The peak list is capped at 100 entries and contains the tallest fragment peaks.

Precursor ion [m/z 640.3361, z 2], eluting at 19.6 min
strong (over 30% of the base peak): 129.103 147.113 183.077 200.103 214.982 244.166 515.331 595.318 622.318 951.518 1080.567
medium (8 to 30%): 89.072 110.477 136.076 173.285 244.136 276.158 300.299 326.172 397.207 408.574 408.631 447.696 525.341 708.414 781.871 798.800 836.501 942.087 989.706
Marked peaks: 129.10 [y1-H2O]; 136.08 [imm Y]; 147.11 [y1]; 183.08 [b2-NH3]; 200.10 [b2]; 276.16 [y2]; 595.32 [y4]; 708.41 [y5]; 836.50 [y6]; 951.52 [y7]; 1080.57 [y8]
ID: AQEDKLRYEK (very high)
Mods: none
Calculated monoisotopic mass: 1278.6568 Da
Bond coverage: 7 of 9
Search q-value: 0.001
From protein: High mobility group protein B1 (PF3D7_1202900, Q8I616)
Position in protein: 76-85
Taxon: Plasmodium falciparum
Precursor neutral mass: 1278.658 Da
Stretches of unproven order: A1-Q2, R7-Y8

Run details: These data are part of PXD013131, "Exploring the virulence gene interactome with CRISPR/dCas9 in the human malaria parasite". Sampled organism(s): Plasmodium falciparum 3D7. The study identifies proteins associated with var virulence gene regulatory elements in Plasmodium falciparum by targeting a tagged, catalytically inactive Cas9 to var promoters or introns, cross-linking, and immunoprecipitating chromatin for label-free proteomics. A non-targeted dCas9 strain served as background control, with replicate immunoprecipitations per strain. Conditions of this sample: strain: 3D7. Enzyme: trypsin. Fragmentation was carried out by HCD, with Q Exactive HF-X as the instrument.